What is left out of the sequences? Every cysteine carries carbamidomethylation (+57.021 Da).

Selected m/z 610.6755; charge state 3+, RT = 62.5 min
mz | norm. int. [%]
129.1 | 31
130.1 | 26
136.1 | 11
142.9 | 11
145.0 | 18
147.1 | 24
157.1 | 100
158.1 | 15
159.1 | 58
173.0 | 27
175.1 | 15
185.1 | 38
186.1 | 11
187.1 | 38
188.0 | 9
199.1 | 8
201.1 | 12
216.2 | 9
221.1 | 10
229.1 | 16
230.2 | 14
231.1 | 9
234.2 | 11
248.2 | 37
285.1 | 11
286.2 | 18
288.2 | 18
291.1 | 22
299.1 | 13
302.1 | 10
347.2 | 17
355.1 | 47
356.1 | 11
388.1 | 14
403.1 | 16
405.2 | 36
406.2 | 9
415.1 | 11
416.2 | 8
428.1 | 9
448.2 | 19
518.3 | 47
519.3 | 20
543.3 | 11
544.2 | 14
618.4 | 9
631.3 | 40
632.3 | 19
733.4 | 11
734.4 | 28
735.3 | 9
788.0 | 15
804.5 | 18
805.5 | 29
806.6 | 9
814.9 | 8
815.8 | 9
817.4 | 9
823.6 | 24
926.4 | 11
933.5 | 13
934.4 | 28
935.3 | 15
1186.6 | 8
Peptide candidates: {"AIANSGVPREDIFLVTK": 0.90}
PTMs: none
Elemental formula: C82H136N22O25
Calculated monoisotopic mass: 1829.0047 Da
Mass error: -0.0 ppm
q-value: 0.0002
Protein: Aldo-keto reductase MSMEG_2408/MSMEI_2347 (MSMEG_2408, A0QV10)
Position in protein: 58-74
Taxon: Mycolicibacterium smegmatis
Order taken from the database: A1-I2, N4-L14
Identified fragments: 157.1: a2 | 185.1: b2 | 248.2: y2 | 129.1: y1-H2O | 147.1: y1 | 823.6: y15 2+ | 347.2: y3 | 788.0: y14 2+ | 817.4: y7-H2O

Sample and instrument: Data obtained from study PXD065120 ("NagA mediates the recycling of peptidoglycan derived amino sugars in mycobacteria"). Organism: Mycolicibacterium smegmatis. Sample conditions: material: whole cells; medium: Middlebrook 7H9; time: mid-exponential phase (OD600 0.8); genotype: nagA deletion mutant. Protein cleavage by trypsin. Instrument for these spectra: Orbitrap Fusion. Fragments were measured at unit resolution, so match them within 0.5 m/z.